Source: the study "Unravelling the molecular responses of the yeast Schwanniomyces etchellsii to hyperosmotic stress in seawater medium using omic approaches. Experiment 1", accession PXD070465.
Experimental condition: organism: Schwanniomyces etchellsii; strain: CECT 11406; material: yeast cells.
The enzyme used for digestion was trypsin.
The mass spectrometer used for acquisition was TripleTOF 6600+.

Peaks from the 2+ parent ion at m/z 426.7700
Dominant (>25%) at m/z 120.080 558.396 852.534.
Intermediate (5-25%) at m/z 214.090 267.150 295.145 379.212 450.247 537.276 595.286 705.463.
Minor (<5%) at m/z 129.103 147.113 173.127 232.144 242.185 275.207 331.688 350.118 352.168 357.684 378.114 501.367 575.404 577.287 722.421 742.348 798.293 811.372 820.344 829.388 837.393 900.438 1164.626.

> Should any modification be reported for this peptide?
No, there is none to report.

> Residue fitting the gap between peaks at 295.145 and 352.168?
A gap of 57.023 fits glycine (G), residue mass 57.021.

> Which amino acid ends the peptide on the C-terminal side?
Lysine (K).

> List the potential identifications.
FFGILKK (0.98)

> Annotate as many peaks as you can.
- y1, 147.113
- y2, 275.207
- y4, 501.367
- y5, 558.396
- y6, 705.463
- b2, 295.145
- b3, 352.168
- y1-H2O, 129.103
- a2, 267.150
- p, 852.534
- imm. F, 120.080

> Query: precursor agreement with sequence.
Using the theoretical m/z of 426.7707, one obtains an error of -1.7 ppm.

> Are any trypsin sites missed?
1 missed: after K6.